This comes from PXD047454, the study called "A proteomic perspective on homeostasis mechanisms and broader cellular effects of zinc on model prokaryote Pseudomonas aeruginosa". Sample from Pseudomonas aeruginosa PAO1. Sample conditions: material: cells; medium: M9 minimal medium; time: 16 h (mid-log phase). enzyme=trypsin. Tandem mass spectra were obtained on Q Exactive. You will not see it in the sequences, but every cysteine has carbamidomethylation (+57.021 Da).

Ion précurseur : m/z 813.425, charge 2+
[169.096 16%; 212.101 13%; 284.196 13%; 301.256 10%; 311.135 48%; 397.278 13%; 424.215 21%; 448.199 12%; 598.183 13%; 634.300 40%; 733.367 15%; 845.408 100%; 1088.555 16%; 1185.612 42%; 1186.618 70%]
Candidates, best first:
1. VGLGNPNIQVSVEGDK | high
Modifications: none | Theoretical neutral mass: 1624.8420 Da | Share of listed intensity explained: 33% | Bond coverage: 5 of 15 | From protein: Potassium binding protein Kbp (PA5178, Q9HU11) | Position in protein: 36-51 | Order taken from the database: V1-N5, N7-Q9, S11-V12, E13-K16
What each peak is: 424.22 is b5-NH3, 448.20 is y4, 634.30 is y6, 733.37 is y7, 1088.56 is y10, 1185.61 is y11